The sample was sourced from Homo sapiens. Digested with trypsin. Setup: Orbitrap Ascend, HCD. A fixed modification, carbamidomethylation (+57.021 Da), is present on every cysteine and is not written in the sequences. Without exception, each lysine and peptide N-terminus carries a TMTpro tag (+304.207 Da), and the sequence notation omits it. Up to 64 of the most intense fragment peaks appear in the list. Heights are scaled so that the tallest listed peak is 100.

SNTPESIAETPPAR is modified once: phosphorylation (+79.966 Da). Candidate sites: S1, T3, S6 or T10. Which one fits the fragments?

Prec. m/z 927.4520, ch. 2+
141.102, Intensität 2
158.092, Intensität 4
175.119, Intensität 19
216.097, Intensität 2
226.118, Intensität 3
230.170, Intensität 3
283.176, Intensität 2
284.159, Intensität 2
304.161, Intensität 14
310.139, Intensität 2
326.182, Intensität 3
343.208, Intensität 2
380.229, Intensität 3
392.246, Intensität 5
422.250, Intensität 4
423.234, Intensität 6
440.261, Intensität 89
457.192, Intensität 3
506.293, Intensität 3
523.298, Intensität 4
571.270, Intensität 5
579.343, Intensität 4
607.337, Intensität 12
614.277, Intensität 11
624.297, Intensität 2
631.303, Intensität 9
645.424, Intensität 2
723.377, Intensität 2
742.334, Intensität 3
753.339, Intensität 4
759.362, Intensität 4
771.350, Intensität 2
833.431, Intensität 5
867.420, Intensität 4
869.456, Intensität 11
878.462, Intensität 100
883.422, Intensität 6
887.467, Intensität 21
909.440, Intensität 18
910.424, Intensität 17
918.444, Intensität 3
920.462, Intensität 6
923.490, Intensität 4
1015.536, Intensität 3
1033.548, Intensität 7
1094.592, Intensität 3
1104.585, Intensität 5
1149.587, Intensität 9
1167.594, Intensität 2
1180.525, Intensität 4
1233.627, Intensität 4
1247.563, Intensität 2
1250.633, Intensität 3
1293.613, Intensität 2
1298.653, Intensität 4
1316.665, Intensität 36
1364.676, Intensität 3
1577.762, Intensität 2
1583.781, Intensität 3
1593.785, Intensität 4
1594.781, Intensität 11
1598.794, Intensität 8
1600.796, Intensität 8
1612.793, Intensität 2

The evidence from b6 at 920.462, b7 at 1033.548 and b8 at 1104.585 fits T10 and not S6. T10 accounts for b3 at 607.337, b6 at 920.462 and b7 at 1033.548, which T3 cannot do. On the basis of b3 at 607.337, b6 at 920.462 and b7 at 1033.548, the site that fits is T10, not S1. The location is T10: SNTPESIAET(+79.97)PPAR.

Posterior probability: 0.99
Peak identities: {"158.092": "y1-NH3", "175.119": "y1", "216.097": "int NT", "326.182": "y3-NH3", "343.208": "y3", "392.246": "b1", "422.250": "y4-H2O", "423.234": "y4-NH3", "440.261": "y4", "506.293": "b2", "523.298": "y5-H3PO4", "579.343": "a3", "607.337": "b3", "723.377": "y7-H3PO4", "833.431": "b5", "878.462": "p-H3PO4++", "918.444": "p-H2O++", "920.462": "b6", "923.490": "y9-H3PO4", "1015.536": "b7-H2O", "1033.548": "b7", "1104.585": "b8", "1149.587": "y11-H3PO4", "1233.627": "b9", "1247.563": "y11", "1250.633": "y12-H3PO4", "1316.665": "b10-H3PO4", "1364.676": "y13-H3PO4"}